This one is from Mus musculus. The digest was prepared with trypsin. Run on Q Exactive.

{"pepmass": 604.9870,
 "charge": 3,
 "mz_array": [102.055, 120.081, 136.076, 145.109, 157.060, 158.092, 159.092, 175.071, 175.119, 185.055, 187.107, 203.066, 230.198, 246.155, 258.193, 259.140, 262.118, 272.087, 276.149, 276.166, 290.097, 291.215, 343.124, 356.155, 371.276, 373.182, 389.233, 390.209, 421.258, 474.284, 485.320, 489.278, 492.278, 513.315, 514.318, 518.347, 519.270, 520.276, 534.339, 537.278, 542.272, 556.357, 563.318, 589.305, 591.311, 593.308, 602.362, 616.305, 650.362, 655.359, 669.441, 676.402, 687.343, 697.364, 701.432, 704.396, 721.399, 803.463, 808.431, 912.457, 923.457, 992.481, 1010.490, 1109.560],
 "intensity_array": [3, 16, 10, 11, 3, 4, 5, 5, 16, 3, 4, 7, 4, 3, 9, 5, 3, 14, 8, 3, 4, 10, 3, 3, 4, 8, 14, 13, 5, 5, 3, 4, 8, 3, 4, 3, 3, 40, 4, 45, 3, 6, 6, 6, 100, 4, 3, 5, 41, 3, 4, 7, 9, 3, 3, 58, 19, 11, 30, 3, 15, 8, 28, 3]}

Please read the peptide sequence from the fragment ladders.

Taking the precursor at m/z 604.9870 with its charge of 3+, we get a neutral mass of 1811.939 Da.

y series (read from the C-terminus; start 19.018, water plus a proton):
y1 175.119: +156.101 = R
y2 276.166: +101.047 = T
y3 390.209: +114.043 = N
y4 537.278: +147.069 = F
y5 650.362: +113.084 = L/I
y6 721.399: +71.037 = A
y7 808.431: +87.032 = S
y8 923.457: +115.026 = D
y9 1010.490: +87.033 = S
y10 1109.560: +99.070 = V
The whole peptide (MH+) lies 703.39 above the last y ion, matching a gap (residues unknown)

b ladder (N-terminus first), start = proton (1.007):
b1 276.149: +275.142 = M with the terminal +144.10
b2 389.233: +113.084 = L/I
b3 520.276: +131.043 = M
b4 591.311: +71.035 = A
b5 704.396: +113.085 = L/I
b6 803.463: +99.067 = V

(itraq4)-MLMALVSDSALFNTR is the matched peptide, and its calculated mass is 1811.940 Da. Caveat: nothing in these steps tells L from I.

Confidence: confident, 99%
Peaks accounted for:
imm(F)	120.08
whole tag	145.11
y1-NH3	158.09
internal SD-CO	175.07
y1	175.12
internal SD-H2O	185.06
internal VS	187.11
internal SD	203.07
y2-NH3	259.14
internal FN	262.12
internal SDS-H2O	272.09
b1	276.15
y2	276.17
internal SDS	290.10
y3-NH3	373.18
b2	389.23
y3	390.21
a3	492.28
y4-H2O	519.27
b3	520.28
y4	537.28
a4	563.32
b4	591.31
y5	650.36
a5	676.40
b5	704.40
y6	721.40
b6	803.46
y7	808.43
y8	923.46
y9-H2O	992.48
y9	1010.49
y10	1109.56